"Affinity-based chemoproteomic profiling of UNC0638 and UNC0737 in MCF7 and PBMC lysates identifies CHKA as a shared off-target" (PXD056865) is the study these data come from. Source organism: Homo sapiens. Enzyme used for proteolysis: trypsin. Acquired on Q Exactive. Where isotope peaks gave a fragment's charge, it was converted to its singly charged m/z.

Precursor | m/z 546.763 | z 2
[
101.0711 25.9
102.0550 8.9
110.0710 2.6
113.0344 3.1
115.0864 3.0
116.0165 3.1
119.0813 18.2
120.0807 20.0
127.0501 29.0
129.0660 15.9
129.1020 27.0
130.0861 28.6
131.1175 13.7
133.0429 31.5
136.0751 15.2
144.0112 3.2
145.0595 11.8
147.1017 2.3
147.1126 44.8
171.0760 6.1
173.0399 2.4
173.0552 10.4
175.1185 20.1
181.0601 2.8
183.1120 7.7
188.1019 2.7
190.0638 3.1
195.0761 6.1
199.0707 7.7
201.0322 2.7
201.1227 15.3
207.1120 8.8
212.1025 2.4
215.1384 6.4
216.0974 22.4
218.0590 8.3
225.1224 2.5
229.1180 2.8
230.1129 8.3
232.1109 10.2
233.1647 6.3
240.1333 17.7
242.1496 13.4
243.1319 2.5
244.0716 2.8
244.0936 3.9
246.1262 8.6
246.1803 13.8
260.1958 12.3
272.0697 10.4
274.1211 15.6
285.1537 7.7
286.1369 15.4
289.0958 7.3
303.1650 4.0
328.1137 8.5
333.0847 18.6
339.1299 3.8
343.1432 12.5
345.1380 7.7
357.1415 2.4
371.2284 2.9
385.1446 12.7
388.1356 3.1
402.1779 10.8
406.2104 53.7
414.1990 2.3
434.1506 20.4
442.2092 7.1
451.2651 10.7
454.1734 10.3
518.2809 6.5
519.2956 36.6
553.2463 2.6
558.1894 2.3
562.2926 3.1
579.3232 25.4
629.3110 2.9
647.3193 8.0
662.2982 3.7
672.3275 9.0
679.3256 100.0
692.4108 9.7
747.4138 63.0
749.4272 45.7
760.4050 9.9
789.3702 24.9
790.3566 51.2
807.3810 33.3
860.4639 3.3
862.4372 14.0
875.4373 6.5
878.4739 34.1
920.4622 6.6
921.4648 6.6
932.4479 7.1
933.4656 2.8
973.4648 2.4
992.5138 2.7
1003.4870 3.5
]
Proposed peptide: GDLQC(+57.02)LC(+57.02)VK (0.99)
Elemental formula: C44H77N13O15S2
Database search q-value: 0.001
Order not fixed by the main ion series: G1-D2
Peak assignments:
147.1126,y1
246.1803,y2
406.2104,y3
519.2956,y4
679.3256,y5
807.3810,y6
920.4622,y7
173.0552,b2
286.1369,b3
414.1990,b4
129.1020,y1-H2O
130.0861,y1-NH3
662.2982,y5-NH3
790.3566,y6-NH3
145.0595,a2
402.1779,LQC(+57.02) internal
434.1506,C(+57.02)LC(+57.02) internal
101.0711,Imm-Q
133.0429,Imm-C(cam)
921.4648,y7 13C